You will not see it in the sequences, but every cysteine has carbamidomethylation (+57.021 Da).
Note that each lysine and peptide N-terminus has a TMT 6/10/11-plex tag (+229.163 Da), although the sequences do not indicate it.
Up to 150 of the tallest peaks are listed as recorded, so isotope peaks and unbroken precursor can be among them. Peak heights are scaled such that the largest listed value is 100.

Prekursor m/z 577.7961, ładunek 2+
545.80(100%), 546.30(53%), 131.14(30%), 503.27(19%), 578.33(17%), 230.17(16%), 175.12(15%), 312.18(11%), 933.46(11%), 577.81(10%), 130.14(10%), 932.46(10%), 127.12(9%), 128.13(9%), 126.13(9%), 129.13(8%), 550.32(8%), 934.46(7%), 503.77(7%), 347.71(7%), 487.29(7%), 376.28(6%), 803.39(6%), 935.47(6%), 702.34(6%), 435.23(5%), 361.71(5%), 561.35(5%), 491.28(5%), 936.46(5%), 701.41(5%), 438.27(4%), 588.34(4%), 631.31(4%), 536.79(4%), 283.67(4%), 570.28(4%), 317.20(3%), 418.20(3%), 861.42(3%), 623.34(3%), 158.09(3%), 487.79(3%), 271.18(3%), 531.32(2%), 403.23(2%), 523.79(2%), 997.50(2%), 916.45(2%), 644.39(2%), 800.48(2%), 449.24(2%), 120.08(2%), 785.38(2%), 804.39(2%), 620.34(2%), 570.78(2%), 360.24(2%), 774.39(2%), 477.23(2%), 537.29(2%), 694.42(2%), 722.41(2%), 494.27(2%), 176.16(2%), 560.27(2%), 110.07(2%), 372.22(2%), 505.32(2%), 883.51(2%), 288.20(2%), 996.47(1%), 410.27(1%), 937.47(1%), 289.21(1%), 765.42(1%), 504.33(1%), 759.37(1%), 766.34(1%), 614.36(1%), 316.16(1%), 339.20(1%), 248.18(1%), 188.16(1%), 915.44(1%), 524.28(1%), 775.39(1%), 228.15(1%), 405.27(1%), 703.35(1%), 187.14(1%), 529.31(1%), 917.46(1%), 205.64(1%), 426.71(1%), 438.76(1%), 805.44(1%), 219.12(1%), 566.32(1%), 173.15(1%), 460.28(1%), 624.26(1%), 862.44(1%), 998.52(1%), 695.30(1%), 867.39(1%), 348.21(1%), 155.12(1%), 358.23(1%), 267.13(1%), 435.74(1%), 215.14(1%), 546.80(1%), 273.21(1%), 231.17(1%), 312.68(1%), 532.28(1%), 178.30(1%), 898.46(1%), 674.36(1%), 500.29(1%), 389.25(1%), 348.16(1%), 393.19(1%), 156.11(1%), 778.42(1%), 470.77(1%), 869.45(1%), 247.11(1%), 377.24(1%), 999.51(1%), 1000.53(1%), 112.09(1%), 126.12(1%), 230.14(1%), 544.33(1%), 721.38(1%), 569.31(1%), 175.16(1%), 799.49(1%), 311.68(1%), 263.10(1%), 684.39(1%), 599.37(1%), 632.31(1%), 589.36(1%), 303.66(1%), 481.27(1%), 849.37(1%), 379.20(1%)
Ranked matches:
* SCM[Oxidation]AATLR: 0.90
Molecular formula: C43[13C]4H84N13[15N]O15S2
Calculated monoisotopic mass: 1153.5787 Da
Share of listed intensity explained: 52%
Cleavages seen: 7 of 7
Precursor neutral mass: 1153.578 Da
Order not shown by the fragments: none
Annotation:
m/z 112.09: R-NH3 immonium
m/z 126.12: tag reporter
m/z 126.13: tag reporter
m/z 127.12: tag reporter
m/z 128.13: tag reporter
m/z 129.13: tag reporter
m/z 130.14: tag reporter
m/z 131.14: tag reporter
m/z 158.09: y1-NH3
m/z 175.12: y1
m/z 230.17: intact tag
m/z 231.17: intact tag 13C
m/z 271.18: y2-NH3
m/z 288.20: y2
m/z 317.20: b1
m/z 372.22: y3-NH3
m/z 389.25: y3
m/z 449.24: a2
m/z 460.28: y4
m/z 477.23: b2
m/z 531.32: y5
m/z 545.80: precursor-CH4SO++
m/z 546.30: precursor-CH4SO++ 13C
m/z 546.80: precursor-CH4SO++ 13C2
m/z 614.36: y6-CH4SO
m/z 624.26: b3
m/z 631.31: b4-CH4SO
m/z 632.31: b4-CH4SO 13C
m/z 695.30: b4
m/z 702.34: b5-CH4SO
m/z 766.34: b5
m/z 774.39: y7-CH4SO
m/z 775.39: y7-CH4SO 13C
m/z 803.39: b6-CH4SO
m/z 804.39: b6-CH4SO 13C
m/z 849.37: b6-H2O
m/z 867.39: b6

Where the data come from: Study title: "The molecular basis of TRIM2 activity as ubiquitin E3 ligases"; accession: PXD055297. Species listed for the study: Homo sapiens and Mus musculus. Digested with trypsin. Fragmentation was done with HCD.